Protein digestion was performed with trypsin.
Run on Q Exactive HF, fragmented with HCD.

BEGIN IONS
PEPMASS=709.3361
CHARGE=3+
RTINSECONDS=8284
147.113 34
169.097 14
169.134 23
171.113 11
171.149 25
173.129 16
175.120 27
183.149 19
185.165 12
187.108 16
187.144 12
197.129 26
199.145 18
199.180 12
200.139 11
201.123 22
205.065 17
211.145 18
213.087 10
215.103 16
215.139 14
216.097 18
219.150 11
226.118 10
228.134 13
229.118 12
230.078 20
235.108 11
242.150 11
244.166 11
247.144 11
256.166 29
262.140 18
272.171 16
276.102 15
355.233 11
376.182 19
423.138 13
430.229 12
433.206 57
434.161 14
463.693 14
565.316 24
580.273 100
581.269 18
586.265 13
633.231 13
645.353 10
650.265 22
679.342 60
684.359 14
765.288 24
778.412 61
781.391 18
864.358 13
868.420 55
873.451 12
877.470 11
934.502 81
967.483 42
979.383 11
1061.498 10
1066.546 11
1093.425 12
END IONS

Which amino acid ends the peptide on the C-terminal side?
Lysine (K)

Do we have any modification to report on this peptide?
Yes. What should be reported: oxidation on M2 and oxidation on M4.

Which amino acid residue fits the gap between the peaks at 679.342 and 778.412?
The peaks are 99.070 apart, matching valine (V) with residue mass 99.068.

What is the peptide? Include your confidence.
1. GM[Oxidation]AM[Oxidation]NLDVDNVGVVVFGNDK (99%)

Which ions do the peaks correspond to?
mz,ion
580.273,y5
934.502,y9
778.412,y7
679.342,y6
433.206,y4
147.113,y1
256.166,int VGV
171.149,int VV-CO
765.288,b7
201.123,int LD-CO
650.265,b6
230.078,int DN
376.182,y3
262.140,y2
199.145,int VV
205.065,b2
187.108,int DV-CO
215.103,int DV
276.102,b3
864.358,b8
423.138,b4
586.265,b6-CH4SO
228.134,int NL
633.231,b6-NH3
229.118,int LD
1093.425,b10
219.150,int VF-CO
247.144,int VF
200.139,int NL-CO
979.383,b9
877.470,y8
355.233,int VGVV

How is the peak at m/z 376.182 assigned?
That peak, m/z 376.182, is y3: the last 3 residues (NDK), charge 1+.

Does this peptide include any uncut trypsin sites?
Missed cleavages: none.

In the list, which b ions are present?
b2, b3, b4, b6, b7, b8, b9 and b10.

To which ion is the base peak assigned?
The ion y5 gives the peak at m/z 580.273; it corresponds to the last 5 residues (FGNDK), charge 1+.